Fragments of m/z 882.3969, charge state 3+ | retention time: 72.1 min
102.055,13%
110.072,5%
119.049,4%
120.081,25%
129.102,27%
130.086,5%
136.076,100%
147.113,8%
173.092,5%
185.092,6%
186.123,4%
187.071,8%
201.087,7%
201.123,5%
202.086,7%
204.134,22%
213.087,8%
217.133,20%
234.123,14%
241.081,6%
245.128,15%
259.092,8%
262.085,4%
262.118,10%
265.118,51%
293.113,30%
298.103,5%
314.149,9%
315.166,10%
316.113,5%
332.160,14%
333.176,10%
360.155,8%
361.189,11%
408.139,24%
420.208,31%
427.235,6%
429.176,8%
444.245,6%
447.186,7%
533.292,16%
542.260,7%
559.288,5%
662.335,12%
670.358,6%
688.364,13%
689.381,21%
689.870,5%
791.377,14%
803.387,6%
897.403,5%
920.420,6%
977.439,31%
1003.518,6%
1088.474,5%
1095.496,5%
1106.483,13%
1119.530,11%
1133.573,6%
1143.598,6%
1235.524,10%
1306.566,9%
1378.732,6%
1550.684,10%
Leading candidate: YEDPFSIKDPFAEEGEEELSEGK, firm
Chemical formula: C117H169N25O45
Calculated mass: 2644.1704 Da
Error: -0.6 ppm
Matched intensity: 82%
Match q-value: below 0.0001
From protein: Epidermal growth factor receptor pathway substrate clone 15, isoform A (Eps-15, Q9W111)
Residues: 990-1012
Taxon: Drosophila melanogaster
Measured neutral mass: 2644.169 Da
Residues the ladder does not order: Y1-E2, P4-I7, K8-D9, P10-F11
Labelled peaks: 136.076 Imm-Y, 265.118 a2, 420.208 y4, 977.439 y9, 293.113 b2, 129.102 y1-H2O, 120.081 Imm-F, 408.139 b3, 204.134 y2, 217.133 internal PF-CO, 533.292 y5, 245.128 internal PF, 791.377 y7, 332.160 internal PFS, 1106.483 y10, 688.364 internal PFSIKD, 102.055 Imm-E, 662.335 y6, 1119.530 y20++, 1550.684 y14, 333.176 y3, 1235.524 y11, 315.166 y3-H2O, 314.149 internal PFS-H2O, 1306.566 y12, 360.155 internal DPF, 259.092 internal EE, 147.113 y1, 213.087 internal DP, 187.071 internal EG, 447.186 internal DPFS, 201.087 internal AE, 241.081 internal EE-H2O, 444.245 internal SIKD, 185.092 internal DP-CO, 920.420 y8, 1088.474 y10-H2O, 316.113 internal EEG, 130.086 y1-NH3, 298.103 internal EEG-H2O, 173.092 internal AE-CO, 1095.496 b9, 897.403 y16++, 201.123 internal SI, 186.123 y2-H2O

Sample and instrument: Sample organism: Drosophila melanogaster. Enzyme used for proteolysis: trypsin. For these measurements the instrument was Q Exactive and fragmentation was done by HCD.